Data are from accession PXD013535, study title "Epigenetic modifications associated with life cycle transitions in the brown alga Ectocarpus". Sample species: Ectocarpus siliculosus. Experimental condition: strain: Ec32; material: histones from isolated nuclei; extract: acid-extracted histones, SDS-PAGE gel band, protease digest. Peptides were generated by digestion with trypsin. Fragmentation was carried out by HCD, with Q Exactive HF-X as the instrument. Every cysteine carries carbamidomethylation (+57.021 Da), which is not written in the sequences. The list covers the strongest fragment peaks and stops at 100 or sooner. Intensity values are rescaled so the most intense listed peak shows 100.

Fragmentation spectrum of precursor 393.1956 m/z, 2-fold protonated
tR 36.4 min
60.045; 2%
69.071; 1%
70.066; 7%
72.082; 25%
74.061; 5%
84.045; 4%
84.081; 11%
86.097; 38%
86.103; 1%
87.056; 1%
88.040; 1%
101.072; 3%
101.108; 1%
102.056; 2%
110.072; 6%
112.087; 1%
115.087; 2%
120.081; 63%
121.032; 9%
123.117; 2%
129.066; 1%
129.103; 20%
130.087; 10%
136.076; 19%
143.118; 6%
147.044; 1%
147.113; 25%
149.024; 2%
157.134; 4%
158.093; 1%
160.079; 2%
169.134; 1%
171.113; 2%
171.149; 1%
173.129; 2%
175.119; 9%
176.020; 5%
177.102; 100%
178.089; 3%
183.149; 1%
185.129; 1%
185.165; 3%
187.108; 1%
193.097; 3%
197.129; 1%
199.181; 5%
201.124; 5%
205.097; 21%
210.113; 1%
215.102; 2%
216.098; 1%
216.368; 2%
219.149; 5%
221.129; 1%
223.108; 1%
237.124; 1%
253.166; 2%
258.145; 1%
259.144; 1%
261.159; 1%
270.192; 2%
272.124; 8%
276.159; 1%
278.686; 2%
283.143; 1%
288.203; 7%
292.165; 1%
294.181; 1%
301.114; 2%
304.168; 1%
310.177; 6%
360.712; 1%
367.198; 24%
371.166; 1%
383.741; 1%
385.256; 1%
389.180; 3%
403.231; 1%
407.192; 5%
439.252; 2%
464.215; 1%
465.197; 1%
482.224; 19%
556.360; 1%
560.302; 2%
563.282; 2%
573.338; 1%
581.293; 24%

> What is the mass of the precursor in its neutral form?
784.377 Da, found by subtracting 1.00728 from the m/z and multiplying the difference by 2.

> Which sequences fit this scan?
GFVDGYK
Reliability: 0.98

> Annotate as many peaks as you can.
72.082 [imm V], 84.081 [imm K-NH3], 88.040 [imm D], 101.108 [imm K], 120.081 [imm F], 129.103 [y_1-H2O+], 130.087 [y_1-NH3+], 136.076 [imm Y], 147.113 [y_1+], 177.102 [a_2+], 187.108 [VD-CO internal], 205.097 [b_2+], 215.102 [VD internal], 272.124 [VDG internal], 292.165 [y_2-H2O+], 304.168 [b_3+], 310.177 [y_2+], 367.198 [y_3+], 464.215 [y_4-H2O+], 465.197 [y_4-NH3+], 482.224 [y_4+], 563.282 [y_5-H2O+], 581.293 [y_5+]